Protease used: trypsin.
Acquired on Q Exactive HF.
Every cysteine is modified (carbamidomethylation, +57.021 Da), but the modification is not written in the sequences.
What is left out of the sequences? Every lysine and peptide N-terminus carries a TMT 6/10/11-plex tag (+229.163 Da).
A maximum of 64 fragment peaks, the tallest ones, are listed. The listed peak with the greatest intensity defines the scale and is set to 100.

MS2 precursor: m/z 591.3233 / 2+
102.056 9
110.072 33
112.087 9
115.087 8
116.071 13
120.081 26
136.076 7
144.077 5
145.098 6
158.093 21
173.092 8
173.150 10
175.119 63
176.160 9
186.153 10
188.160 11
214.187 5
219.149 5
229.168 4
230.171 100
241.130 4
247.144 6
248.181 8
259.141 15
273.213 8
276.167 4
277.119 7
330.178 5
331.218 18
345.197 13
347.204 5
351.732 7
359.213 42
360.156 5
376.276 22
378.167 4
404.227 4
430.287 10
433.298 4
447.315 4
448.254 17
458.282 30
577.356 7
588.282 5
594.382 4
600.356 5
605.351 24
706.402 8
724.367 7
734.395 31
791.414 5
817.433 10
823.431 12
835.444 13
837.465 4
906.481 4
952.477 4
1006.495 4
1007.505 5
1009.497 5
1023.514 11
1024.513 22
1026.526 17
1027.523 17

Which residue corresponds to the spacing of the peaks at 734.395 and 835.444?
Spacing 101.049 -> threonine (T), residue mass 101.048.

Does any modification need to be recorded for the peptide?
No, nothing to report.

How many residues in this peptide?
Its length is 8 residues.

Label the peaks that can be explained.
175.119: y1 +R
276.167: y2 +T
347.204: y3 +A
448.254: y4 +T
724.367: y6 +FE
823.431: y7 +V
359.213: b1 +E
458.282: b2 +V
605.351: b3 +F
734.395: b4 +E
835.444: b5 +T
906.481: b6 +A
158.093: y1-NH3
259.141: y2-NH3
330.178: y3-NH3
817.433: b5-H2O
331.218: a1
430.287: a2
577.356: a3
706.402: a4
145.098: internal TA-CO
173.092: internal TA
219.149: internal VF-CO
247.144: internal VF
277.119: internal FE
360.156: internal FET-H2O
378.167: internal FET
102.056: Imm-E
112.087: Imm-R-NH3
120.081: Imm-F
230.171: tag ion

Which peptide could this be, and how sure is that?
1) EVFETATR, 0.99

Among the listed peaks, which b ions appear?
b1, b2, b3, b4, b5 and b6.